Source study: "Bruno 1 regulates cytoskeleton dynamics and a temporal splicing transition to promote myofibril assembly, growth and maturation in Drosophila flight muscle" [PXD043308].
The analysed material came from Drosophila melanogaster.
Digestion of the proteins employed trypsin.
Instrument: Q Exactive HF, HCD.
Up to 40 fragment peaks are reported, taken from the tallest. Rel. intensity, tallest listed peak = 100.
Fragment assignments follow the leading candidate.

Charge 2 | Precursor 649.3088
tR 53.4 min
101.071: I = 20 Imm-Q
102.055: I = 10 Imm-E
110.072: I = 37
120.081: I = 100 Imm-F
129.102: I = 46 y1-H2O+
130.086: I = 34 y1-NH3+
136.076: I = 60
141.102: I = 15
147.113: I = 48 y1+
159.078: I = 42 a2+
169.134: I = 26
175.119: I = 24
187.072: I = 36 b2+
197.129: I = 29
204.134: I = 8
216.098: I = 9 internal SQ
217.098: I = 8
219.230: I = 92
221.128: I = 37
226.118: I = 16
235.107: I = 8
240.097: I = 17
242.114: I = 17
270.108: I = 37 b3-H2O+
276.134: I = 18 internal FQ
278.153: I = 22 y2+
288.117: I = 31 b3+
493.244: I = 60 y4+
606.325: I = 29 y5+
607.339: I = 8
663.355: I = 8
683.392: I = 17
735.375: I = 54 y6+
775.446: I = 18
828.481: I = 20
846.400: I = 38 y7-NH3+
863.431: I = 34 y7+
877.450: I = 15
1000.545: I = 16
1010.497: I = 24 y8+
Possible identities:
* DATFQEISQMK (very strong)
Modified residues: none
Measured neutral mass: 1296.603 Da
Residues the ladder does not order: D1-A2, S8-Q9